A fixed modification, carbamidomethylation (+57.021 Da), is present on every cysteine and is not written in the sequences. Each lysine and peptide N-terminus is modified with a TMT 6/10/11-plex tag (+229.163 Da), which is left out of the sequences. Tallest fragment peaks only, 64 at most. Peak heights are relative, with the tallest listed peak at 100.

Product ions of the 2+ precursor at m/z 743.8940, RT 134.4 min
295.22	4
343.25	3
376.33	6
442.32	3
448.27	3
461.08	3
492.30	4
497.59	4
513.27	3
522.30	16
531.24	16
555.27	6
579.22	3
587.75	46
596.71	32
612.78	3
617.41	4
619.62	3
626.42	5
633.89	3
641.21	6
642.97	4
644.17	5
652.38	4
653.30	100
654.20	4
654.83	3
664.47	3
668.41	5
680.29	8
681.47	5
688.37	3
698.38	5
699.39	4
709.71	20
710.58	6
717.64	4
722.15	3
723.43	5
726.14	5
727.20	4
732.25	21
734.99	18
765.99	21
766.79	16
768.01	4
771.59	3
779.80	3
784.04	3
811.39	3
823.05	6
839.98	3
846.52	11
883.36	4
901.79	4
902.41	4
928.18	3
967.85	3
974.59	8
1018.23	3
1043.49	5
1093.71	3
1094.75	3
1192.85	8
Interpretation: VYSPAVQSMLY
Chance of being right: 0.80
Other candidates: other, probability 0.20
Neutral mass: 1485.773 Da
Peak assignments: y2 (295.22) | b2 (492.30) | y4 (513.27) | b3 (579.22) | y5 (641.21) | y6-NH3 (723.43) | p-H2O++ (734.99) | y7 (811.39) | b6 (846.52) | b7 (974.59) | b9 (1192.85)

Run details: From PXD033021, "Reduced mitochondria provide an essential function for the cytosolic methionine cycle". Sample: Paratrimastix pyriformis. Digestion protease: trypsin. Fragmentation by CID; spectra measured on Orbitrap Fusion. Expect fragment mass errors of up to 0.5 m/z.